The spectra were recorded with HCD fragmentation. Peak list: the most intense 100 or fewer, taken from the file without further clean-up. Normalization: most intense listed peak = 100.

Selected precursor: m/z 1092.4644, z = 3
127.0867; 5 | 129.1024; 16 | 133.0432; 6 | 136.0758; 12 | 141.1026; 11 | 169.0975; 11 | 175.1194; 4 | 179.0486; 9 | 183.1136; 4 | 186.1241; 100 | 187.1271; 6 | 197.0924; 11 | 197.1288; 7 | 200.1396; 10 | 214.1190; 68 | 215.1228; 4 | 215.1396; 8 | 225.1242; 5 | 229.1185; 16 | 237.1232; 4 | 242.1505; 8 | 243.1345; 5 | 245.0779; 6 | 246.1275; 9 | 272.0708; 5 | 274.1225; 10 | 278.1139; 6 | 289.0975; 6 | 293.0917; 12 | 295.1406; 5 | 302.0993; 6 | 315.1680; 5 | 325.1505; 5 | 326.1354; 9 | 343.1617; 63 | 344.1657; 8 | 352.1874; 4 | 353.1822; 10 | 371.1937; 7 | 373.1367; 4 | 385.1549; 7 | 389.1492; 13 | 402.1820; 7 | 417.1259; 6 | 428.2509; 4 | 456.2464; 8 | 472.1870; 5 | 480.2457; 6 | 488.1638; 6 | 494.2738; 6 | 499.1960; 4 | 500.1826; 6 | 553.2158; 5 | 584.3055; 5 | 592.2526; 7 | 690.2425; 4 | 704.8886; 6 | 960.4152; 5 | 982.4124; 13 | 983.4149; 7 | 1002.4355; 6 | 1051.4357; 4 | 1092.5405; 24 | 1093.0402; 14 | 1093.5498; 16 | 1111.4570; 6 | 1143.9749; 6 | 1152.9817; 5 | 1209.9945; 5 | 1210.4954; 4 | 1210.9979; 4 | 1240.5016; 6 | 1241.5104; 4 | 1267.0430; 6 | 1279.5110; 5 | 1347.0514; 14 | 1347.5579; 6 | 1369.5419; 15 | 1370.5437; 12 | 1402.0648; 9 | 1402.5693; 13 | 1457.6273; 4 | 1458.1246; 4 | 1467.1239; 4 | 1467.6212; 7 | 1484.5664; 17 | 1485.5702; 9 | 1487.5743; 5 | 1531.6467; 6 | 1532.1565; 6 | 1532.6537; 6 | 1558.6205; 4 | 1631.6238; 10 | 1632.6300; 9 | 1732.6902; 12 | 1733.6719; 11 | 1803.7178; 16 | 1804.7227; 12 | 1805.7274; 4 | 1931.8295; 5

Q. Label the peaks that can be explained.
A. 186.12 a(2), 214.12 b(2), 343.16 b(3), 1484.57 y(12), 1803.72 y(15), 229.12 y(2)-H2O, 1369.54 y(11), 389.15 int. C(+57.02)LD, 982.41 y(8), 1402.57 y(24)-NH3++ 13C, 1804.72 y(15) 13C, 136.08 imm. Y, 1370.54 y(11) 13C, 1732.69 y(14), 197.09 b(2)-NH3, 353.18 int. ELQ-H2O, 274.12 int. C(+57.02)L, 1631.62 y(13), 200.14 int. AK, 1632.63 y(13) 13C, 1485.57 y(12) 13C, 326.14 b(3)-NH3, 1402.06 y(24)-NH3++, 246.13 int. C(+57.02)L-CO, 456.25 b(4), 215.14 int. EL-CO, 344.17 b(3) 13C, 242.15 int. LQ, 402.18 int. LQC(+57.02), 983.41 y(8) 13C, 1467.62 y(25)++ 13C, 371.19 int. ELQ, 1531.65 y(26)++, 187.13 a(2) 13C, 1532.16 y(26)++ 13C, 1111.46 y(9), 302.10 int. DAD, 245.08 int. DE, 1143.97 y(20)-NH3++, 289.10 int. QC(+57.02), 417.13 int. DADD, 1240.50 y(10), 1532.65 y(26)++ 13C2, 133.04 imm. C(cam), 325.15 b(3)-H2O, 1209.99 y(21)++, 225.12 int. EL-H2O, 584.31 b(5), 315.17 a(3), 243.13 int. EL, 1931.83 y(16), 1805.73 y(15) 13C2, 1467.12 y(25)++, 1211.00 y(21)++ 13C2, 1210.50 y(21)++ 13C, 373.14 int. ADDA, 215.12 b(2) 13C, 1458.12 b(25)++ 13C, 1241.51 y(10) 13C, 428.25 a(4), 1457.63 b(25)++

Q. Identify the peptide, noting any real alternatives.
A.
#1 NVELQC(+57.02)LDADDAKATFDEEEGRDEYDEV: 99%

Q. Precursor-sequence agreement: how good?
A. The error is -0.6 ppm, given a calculated m/z of 1092.4650.